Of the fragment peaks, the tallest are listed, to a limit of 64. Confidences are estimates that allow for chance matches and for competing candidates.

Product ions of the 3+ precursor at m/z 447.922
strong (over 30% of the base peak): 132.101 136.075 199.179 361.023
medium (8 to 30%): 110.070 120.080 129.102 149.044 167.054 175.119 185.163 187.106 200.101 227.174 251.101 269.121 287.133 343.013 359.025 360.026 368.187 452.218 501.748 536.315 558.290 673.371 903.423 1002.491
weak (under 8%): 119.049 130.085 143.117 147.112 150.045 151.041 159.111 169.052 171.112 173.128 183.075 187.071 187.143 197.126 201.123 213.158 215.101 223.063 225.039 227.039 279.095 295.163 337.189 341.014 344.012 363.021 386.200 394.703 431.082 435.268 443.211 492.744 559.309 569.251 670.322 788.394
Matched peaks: 175.119 y_1 +R, 435.268 y_3 +LF, 536.315 y_4 +T, 673.371 y_5 +H, 337.189 y_5^2, 788.394 y_6 +D, 394.703 y_6^2, 903.423 y_7 +D, 452.218 y_7^2, 1002.491 y_8 +V, 501.748 y_8^2, 558.290 y_9^2 +L, 227.174 b_2 +II, 443.211 y_7-H2O^2, 492.744 y_8-H2O^2, 199.179 a_2, 110.070 imm(H), 120.080 imm(F)
Proposed peptide: IILVDDHTLFR
How sure: firm
Modifications: none
Elemental formula: C62H100N16O17
Calculated monoisotopic mass: 1340.7452 Da
Share of listed intensity explained: 32%
Bonds covered: 8 of 10
Neutral mass: 1340.744 Da

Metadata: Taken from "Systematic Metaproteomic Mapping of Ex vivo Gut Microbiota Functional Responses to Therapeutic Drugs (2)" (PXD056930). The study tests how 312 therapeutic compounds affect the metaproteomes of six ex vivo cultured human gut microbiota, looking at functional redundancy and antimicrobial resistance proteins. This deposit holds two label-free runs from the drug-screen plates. Experimental condition: organism: human gut metagenome; material: feces (ex vivo cultured gut microbiota). The protease here was trypsin. MS/MS on Orbitrap Exploris 480, fragmentation by HCD.